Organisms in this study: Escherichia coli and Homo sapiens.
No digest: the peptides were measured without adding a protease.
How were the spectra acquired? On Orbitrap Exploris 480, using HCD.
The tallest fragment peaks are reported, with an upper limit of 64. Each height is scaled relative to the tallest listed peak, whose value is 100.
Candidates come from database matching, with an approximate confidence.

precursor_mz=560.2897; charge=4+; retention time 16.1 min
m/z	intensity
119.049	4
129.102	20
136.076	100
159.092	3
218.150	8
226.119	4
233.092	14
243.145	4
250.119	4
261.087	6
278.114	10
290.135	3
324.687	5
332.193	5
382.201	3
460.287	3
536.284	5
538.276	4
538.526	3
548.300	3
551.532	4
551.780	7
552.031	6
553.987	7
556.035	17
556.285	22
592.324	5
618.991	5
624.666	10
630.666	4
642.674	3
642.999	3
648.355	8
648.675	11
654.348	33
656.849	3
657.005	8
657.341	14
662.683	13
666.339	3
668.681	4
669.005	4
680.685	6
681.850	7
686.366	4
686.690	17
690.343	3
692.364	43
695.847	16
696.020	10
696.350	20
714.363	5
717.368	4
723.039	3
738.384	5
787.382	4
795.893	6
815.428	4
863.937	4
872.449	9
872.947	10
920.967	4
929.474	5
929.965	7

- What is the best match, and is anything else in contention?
  YNWDVKRRNKDDSTKNKA (almost certain)

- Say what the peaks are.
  {"Imm-Y": 136.076, "Imm-W": 159.092, "y2": 218.150, "internal NK": 243.145, "a2": 250.119, "b2-NH3": 261.087, "b2": 278.114, "y6^2": 324.687, "y3": 332.193, "y7^2": 382.201, "y4": 460.287, "y10-H2O^2": 551.780, "prec-NH3^4": 556.035, "prec-NH3^4 M+1": 556.285, "y15^3": 592.324, "y16^3": 654.348, "y17^3": 692.364, "b11^2": 738.384, "b12-NH3^2": 787.382, "b12^2": 795.893}

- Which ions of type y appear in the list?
  y2, y3, y4, y6, y7, y15, y16 and y17.